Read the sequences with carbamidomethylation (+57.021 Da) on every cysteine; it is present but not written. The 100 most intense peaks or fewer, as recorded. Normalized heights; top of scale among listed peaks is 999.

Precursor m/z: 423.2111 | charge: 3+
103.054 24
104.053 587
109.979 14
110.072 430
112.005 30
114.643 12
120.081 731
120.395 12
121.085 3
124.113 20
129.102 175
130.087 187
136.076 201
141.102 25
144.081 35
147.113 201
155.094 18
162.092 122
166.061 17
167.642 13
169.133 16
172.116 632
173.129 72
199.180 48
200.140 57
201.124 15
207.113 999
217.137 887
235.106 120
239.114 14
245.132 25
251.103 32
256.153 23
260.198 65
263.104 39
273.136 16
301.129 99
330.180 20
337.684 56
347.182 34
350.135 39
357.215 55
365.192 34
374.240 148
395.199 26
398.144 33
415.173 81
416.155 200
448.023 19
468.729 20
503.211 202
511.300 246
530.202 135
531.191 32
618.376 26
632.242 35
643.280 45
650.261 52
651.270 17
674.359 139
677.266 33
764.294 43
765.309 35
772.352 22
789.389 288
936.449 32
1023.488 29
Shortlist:
  MISFDYHNLK	very high
Precursor mass error: +3.8 ppm
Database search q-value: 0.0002
Protein match: protein-glutamate O-methyltransferase (cheR, S6A8K1)
Location: 190-199
Order taken from the database: M1-I2
Assignments: 147.11 y1 +K; 260.20 y2 +L; 374.24 y3 +N; 511.30 y4 +H; 256.15 y4²⁺; 674.36 y5 +Y; 337.68 y5²⁺; 789.39 y6 +D; 395.20 y6²⁺; 936.45 y7 +F; 468.73 y7²⁺; 1023.49 y8 +S; 245.13 b2 +MI; 129.10 y1-H2O; 130.09 y1-NH3; 357.22 y3-NH3; 772.35 y6-NH3; 217.14 a2; 173.13 int IS-CO; 201.12 int IS; 207.11 int SF-CO; 235.11 int SF; 263.10 int FD; 273.14 int YH-CO; 301.13 int YH; 350.14 int SFD; 365.19 int HNL; 415.17 int YHN; 416.16 int DYH; 530.20 int DYHN; 104.05 immonium M; 110.07 immonium H; 120.08 immonium F; 136.08 immonium Y; 121.09 immonium F 13C

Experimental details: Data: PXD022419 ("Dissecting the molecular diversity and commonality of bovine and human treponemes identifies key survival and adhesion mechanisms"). The sample: organism: Treponema pedis; material: cell pellet. The proteins were cleaved with trypsin. The mass spectrometer was Q Exactive.